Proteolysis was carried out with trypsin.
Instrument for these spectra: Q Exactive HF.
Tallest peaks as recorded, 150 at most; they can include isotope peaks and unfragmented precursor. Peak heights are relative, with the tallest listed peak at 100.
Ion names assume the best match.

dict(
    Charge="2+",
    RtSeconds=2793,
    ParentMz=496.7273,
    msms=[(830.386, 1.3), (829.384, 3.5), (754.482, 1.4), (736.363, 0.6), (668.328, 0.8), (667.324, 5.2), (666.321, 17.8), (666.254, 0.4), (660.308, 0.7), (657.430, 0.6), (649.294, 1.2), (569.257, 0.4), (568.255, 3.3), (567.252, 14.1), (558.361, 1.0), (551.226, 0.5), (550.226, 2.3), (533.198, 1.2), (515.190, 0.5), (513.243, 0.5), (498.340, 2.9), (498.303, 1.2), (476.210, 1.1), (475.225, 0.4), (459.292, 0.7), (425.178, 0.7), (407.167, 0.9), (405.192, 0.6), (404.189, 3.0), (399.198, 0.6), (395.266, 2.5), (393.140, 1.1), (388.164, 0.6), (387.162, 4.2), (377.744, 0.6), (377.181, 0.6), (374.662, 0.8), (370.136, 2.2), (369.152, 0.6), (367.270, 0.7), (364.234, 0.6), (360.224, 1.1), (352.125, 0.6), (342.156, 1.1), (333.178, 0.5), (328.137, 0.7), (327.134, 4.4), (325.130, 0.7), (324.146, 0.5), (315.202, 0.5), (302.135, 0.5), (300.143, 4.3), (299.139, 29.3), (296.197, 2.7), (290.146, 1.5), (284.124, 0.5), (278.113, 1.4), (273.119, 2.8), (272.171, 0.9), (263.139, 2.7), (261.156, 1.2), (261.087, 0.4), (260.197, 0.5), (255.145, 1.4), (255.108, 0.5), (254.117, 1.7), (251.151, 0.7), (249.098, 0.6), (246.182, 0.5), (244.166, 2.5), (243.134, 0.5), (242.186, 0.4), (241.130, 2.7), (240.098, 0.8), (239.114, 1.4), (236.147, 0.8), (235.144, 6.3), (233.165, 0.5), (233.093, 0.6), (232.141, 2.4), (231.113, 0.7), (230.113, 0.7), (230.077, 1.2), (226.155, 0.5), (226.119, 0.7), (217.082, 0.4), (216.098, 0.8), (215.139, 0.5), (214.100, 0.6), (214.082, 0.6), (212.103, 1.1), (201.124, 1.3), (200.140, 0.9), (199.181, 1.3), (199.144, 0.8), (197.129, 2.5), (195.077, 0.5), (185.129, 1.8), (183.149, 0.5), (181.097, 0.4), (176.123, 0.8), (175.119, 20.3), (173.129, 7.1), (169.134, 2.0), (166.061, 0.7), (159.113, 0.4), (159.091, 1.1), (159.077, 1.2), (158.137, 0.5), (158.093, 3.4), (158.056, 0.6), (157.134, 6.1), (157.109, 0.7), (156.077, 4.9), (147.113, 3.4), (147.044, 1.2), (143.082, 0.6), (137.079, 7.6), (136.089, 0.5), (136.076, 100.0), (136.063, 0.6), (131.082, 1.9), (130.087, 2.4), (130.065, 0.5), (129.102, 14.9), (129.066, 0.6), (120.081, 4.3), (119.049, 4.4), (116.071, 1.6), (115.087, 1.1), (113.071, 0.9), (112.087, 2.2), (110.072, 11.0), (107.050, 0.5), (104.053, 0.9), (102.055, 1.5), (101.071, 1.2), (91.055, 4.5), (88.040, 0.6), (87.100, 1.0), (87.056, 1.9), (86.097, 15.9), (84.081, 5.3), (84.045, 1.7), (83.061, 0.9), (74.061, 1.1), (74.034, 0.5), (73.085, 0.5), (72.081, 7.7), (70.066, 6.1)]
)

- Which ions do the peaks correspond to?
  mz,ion
175.119,y1 +R
290.146,y2 +D
404.189,y3 +N
567.252,y4 +Y
666.321,y5 +V
829.384,y6 +Y
327.134,b2 +YY
157.109,y1-H2O
158.093,y1-NH3
273.119,y2-NH3
387.162,y3-NH3
550.226,y4-NH3
649.294,y5-NH3
299.139,a2
230.077,int. ND
235.144,int. YV-CO
263.139,int. YV
278.113,int. YN
377.181,int. VYN
393.140,int. YND
72.081,Imm-V
87.056,Imm-N
88.040,Imm-D
112.087,Imm-R-NH3
136.076,Imm-Y
73.085,Imm-V isotope
137.079,Imm-Y isotope
176.123,y1 isotope
236.147,int. YV-CO isotope
300.143,a2 isotope
328.137,b2 isotope
388.164,y3-NH3 isotope
405.192,y3 isotope
551.226,y4-NH3 isotope
568.255,y4 isotope
569.257,y4 2nd isotope
667.324,y5 isotope
668.328,y5 2nd isotope
830.386,y6 isotope

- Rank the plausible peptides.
  YYVYNDR
Probability correct: 0.99

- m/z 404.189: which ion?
  The ion observed at m/z 404.189 is y3. It represents the last 3 residues (NDR), charge 1+.

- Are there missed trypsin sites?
  The peptide contains none.